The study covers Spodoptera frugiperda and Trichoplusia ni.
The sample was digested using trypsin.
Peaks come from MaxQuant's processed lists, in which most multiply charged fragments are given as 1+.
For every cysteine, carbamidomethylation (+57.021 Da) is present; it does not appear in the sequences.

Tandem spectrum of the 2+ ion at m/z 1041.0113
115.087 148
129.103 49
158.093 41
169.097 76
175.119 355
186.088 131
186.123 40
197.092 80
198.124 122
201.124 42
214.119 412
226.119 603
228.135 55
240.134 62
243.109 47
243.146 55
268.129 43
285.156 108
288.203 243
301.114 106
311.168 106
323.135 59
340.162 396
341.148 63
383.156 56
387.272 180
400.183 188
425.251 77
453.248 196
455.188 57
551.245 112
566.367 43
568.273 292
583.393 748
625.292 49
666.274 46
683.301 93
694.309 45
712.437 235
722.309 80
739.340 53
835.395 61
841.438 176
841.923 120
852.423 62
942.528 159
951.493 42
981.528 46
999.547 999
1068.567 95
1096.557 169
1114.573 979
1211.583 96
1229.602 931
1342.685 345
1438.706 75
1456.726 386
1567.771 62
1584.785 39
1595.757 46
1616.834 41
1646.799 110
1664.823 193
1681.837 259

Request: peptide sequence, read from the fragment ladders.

In neutral form, the 2+ precursor at m/z 1041.0113 has a mass of 2080.008 Da.

y series, read from the C-terminus, beginning at water plus a proton (19.018):
y1 175.119: +156.101 = R
y2 288.203: +113.084 = L/I
y3 387.272: +99.069 = V
y5 583.393: +196.121 = a gap, perhaps P + V
y6 712.437: +129.044 = E
y8 942.528: +230.091 = a gap, perhaps E + T, or M + V
y9 999.547: +57.019 = G
y10 1114.573: +115.026 = a gap consistent with D
y11 1229.602: +115.029 = D
y12 1342.685: +113.083 = L/I
y13 1456.726: +114.041 = N
y14 1584.785: +128.059 = Q
y15 1681.837: +97.052 = P
Spacing between the final y ion and MH+: 399.18 = a gap (residues unknown)

b ladder (N-terminus first), start = proton (1.007):
b2 214.119: +213.112 = a gap, perhaps G + R, or N + V
b3 285.156: +71.037 = A
b4 400.183: +115.027 = D
b6 625.292: +225.109 = a gap, perhaps P + Q
b7 739.340: +114.048 = N
b8 852.423: +113.083 = L/I

Partial sequence: <213.112>ADPQNLD<115.026>G<230.091>E<196.121>VLR. Each L may be isoleucine.

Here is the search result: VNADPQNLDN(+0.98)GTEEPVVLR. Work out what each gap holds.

Gap 213.112 -> VN (213.111)
Gap 115.026 -> N(+0.98) (115.027)
Gap 230.091 -> TE (230.090)
Gap 196.121 -> PV (196.121)
Its calculated mass is 2080.007 Da, and the precursor gives 2080.008.

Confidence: near certain
Matched peaks:
- 158.093: y1-NH3
- 175.119: y1
- 186.088: internal-NA
- 186.123: a2
- 197.092: b2-NH3
- 198.124: internal-PQ-CO
- 214.119: b2
- 226.119: internal-PQ
- 228.135: internal-NL
- 243.109: internal-QN
- 268.129: b3-NH3
- 285.156: b3
- 288.203: y2
- 301.114: internal-NAD
- 340.162: internal-PQN
- 341.148: internal-DPQ
- 383.156: b4-NH3
- 387.272: y3
- 400.183: b4
- 453.248: internal-PQNL
- 455.188: internal-DPQN
- 566.367: y5-NH3
- 568.273: internal-PQNLD
- 583.393: y5
- 625.292: b6
- 683.301: internal-PQNLDN(+0.98)
- 712.437: y6
- 722.309: b7-NH3
- 739.340: b7
- 835.395: b8-NH3
- 852.423: b8
- 942.528: y8
- 981.528: y9-H2O
- 999.547: y9
- 1096.557: y10-H2O
- 1114.573: y10
- 1211.583: y11-H2O
- 1229.602: y11
- 1342.685: y12
- 1438.706: y13-H2O
- 1456.726: y13
- 1567.771: y14-NH3
- 1584.785: y14
- 1664.823: y15-NH3
- 1681.837: y15